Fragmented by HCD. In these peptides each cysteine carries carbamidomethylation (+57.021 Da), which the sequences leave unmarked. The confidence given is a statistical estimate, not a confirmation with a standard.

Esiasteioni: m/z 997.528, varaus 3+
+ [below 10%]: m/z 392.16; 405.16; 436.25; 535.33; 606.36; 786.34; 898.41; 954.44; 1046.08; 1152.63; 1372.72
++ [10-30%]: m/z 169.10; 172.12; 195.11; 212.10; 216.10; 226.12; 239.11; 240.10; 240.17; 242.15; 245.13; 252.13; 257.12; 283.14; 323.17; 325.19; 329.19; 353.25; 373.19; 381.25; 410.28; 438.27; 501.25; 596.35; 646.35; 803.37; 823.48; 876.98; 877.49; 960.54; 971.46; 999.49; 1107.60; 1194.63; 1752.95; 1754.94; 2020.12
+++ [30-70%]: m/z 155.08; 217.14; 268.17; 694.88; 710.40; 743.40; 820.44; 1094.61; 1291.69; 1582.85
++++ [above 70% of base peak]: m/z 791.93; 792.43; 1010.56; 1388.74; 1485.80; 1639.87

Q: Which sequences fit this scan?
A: MLQQSTNPAPGILGPPPPSFHLGGPAVGPR
Conf.: 99%

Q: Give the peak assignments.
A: 155.08 -> internal PG | 169.10 -> internal PA | 195.11 -> internal PP | 212.10 -> internal NP | 216.10 -> internal QS | 217.14 -> a2 | 226.12 -> internal APG | 242.15 -> internal LQ | 245.13 -> b2 | 252.13 -> internal GPP | 257.12 -> internal QQ | 268.17 -> internal PGI | 283.14 -> internal NPA | 323.17 -> internal PAPG | 325.19 -> internal LGGP | 329.19 -> y3 | 373.19 -> b3 | 381.25 -> internal PGIL | 436.25 -> internal PAPGI | 438.27 -> internal PGILG | 501.25 -> b4 | 535.33 -> internal PGILGP | 596.35 -> y6 | 646.35 -> y13^2 | 694.88 -> y14^2 | 710.40 -> y8 | 743.40 -> y15^2 | 786.34 -> b7-NH3 | 791.93 -> y16^2 | 792.43 -> y16^2 13C | 803.37 -> b7 | 820.44 -> y17^2 | 823.48 -> y9 | 876.98 -> y18^2 | 954.44 -> b9-NH3 | 960.54 -> y10 | 971.46 -> b9 | 1010.56 -> y21^2 | 1046.08 -> y22^2 | 1094.61 -> y23^2 | 1107.60 -> y11 | 1194.63 -> y12 | 1291.69 -> y13 | 1388.74 -> y14 | 1485.80 -> y15 | 1582.85 -> y16 | 1639.87 -> y17 | 1752.95 -> y18 | 2020.12 -> y21

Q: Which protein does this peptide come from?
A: Matrin-3 (MATR3, P43243), residues 344 to 373.

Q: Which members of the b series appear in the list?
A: b2, b3, b4, b7 and b9.

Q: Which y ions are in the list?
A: y3, y6, y8, y9, y10, y11, y12, y13, y14, y15, y16, y17, y18, y21, y22 and y23.